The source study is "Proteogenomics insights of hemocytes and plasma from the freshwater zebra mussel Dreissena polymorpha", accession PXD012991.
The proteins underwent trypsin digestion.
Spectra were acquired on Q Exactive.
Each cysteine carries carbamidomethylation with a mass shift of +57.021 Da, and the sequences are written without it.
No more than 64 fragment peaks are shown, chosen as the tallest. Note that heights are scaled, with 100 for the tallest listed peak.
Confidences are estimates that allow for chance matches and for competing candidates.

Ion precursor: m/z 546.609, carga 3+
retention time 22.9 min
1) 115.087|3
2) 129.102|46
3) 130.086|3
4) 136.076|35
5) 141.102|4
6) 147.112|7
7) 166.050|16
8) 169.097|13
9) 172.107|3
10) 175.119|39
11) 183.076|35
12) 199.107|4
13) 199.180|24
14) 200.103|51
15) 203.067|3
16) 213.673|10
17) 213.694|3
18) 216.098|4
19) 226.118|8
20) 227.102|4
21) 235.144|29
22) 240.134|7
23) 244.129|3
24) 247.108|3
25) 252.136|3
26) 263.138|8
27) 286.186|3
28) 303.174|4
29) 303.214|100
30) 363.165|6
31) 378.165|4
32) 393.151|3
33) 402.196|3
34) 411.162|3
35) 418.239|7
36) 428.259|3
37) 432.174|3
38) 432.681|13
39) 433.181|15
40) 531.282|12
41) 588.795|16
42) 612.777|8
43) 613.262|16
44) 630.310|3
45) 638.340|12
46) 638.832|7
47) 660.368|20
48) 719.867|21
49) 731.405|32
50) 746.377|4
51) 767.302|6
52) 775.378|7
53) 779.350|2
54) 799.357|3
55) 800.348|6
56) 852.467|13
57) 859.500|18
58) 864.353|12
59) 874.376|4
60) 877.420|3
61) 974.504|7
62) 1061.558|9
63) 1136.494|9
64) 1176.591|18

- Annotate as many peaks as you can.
  y1 +R = 175.119; y2 +K = 303.214; y3 +D = 418.239; y5 +IE = 660.368; y6 +A = 731.405; y7 +K = 859.500; y9 +SD = 1061.558; y9^2+ = 531.282; y10 +D = 1176.591; y10^2+ = 588.795; y12^2+ +YV = 719.867; b2 +AQ = 200.103; b3 +Y = 363.165; y2-17 = 286.186; y13-17^2+ = 775.378; b2-17 = 183.076; a2 = 172.107; int DS = 203.067; int YV-28 = 235.144; int DK = 244.129; int YV = 263.138; int YVD = 378.165; int SDKA = 402.196; Y immonium = 136.076

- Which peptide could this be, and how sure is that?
  AQYVDSDKAIEDKR
Probability: 99%